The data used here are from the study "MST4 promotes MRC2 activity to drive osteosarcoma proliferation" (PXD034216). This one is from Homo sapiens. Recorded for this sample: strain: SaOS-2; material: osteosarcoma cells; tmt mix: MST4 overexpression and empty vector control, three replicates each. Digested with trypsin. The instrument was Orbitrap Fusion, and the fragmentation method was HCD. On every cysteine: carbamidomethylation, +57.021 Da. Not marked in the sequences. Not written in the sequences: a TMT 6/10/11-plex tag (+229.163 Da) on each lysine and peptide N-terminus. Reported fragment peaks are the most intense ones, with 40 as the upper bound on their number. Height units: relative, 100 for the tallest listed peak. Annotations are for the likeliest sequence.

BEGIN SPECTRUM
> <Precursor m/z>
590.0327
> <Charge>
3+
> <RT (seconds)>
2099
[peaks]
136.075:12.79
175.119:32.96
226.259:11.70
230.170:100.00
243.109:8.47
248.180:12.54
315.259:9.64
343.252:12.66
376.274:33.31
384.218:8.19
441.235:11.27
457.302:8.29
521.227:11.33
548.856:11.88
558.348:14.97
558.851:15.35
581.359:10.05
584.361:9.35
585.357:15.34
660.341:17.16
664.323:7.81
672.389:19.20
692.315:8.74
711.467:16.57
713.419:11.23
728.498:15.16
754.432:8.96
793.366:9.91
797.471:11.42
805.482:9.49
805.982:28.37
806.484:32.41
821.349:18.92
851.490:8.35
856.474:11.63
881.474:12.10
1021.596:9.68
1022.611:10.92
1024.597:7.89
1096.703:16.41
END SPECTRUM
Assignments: 175.12 is y1+ +R, 728.50 is y4+ +PVK, 1096.70 is y8+, 548.86 is y8++, 713.42 is y11++ +NQS, 343.25 is b1+ +L, 457.30 is b2+ +N, 585.36 is b3+ +Q, 672.39 is b4+ +S, 856.47 is b6+ +PS, 711.47 is y4-NH3+, 315.26 is a1+, 584.36 is parent-NH3+++, 230.17 is tag ion
Best candidate: LNQSPSLAPVKR [99%]
Formula: C73[13C]8H140N20[15N]2O21
Calculated monoisotopic mass: 1767.0772 Da
Share of listed intensity explained: 45%
Backbone bonds with an ion: 7 of 11
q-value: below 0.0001
Protein match: Activity-dependent neuroprotector homeobox protein (ADNP, Q9H2P0)
Position in protein: 706-717
Protein's organism: Homo sapiens
Precursor neutral mass: 1767.076 Da
Stretches of unproven order: P5-S6, L7-A8, P9-K11